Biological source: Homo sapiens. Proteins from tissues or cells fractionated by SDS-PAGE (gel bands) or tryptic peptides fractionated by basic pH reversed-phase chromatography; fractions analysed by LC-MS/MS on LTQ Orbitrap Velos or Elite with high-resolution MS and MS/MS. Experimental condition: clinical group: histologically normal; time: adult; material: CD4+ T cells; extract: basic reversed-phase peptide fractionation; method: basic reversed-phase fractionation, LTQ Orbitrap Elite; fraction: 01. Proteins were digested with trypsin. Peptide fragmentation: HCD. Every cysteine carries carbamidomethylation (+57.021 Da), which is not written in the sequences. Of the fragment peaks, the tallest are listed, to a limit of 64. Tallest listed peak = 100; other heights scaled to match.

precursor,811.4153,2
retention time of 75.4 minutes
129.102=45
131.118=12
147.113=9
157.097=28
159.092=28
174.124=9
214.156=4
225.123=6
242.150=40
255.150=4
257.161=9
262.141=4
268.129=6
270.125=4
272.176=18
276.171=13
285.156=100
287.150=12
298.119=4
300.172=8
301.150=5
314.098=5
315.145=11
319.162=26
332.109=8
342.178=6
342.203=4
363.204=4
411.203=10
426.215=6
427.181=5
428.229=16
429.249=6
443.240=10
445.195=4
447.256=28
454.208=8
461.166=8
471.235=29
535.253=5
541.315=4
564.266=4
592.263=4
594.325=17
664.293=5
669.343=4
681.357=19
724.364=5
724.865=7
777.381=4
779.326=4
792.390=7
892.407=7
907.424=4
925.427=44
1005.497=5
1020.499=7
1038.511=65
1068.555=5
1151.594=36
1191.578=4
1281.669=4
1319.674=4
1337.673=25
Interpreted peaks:
b2: 285.156
y9: 1038.511
a1: 129.102
y8: 925.427
y10: 1151.594
b3: 471.235
y4: 447.256
imm(W): 159.092
b1: 157.097
y3: 319.162
y11: 1337.673
y6: 681.357
internal-WL-28: 272.176
y5: 594.325
internal-QWL: 428.229
internal-FK: 276.171
internal-QW-28: 287.150
internal-QW: 315.145
a3: 443.240
y1: 147.113
a2: 257.161
internal-WL: 300.172
internal-DES: 332.109
b3-17: 454.208
y12-18^2 13C: 724.865
y7-18: 792.390
y9-18: 1020.499
y4-18: 429.249
b2-17: 268.129
internal-DES-18: 314.098
y12-18^2: 724.364
y3-18: 301.150
y2: 262.141
internal-SFK: 363.204
internal-LDES: 445.195
internal-LLD: 342.203
y11^2: 669.343
y8-18: 907.424
internal-QWLL: 541.315
y11-18: 1319.674
Call: (carb)-LQWLLDESFKGDK, secure, 99%
PTMs: carbamylation on the N-terminus | Formula: C74H112N18O23 | Monoisotopic mass: 1620.8148 Da | Error: +0.8 ppm | Protein: Endoplasmic reticulum aminopeptidase 1 (ERAP1, Q9NZ08) | Position in protein: 814-826 | Neutral mass: 1620.816 Da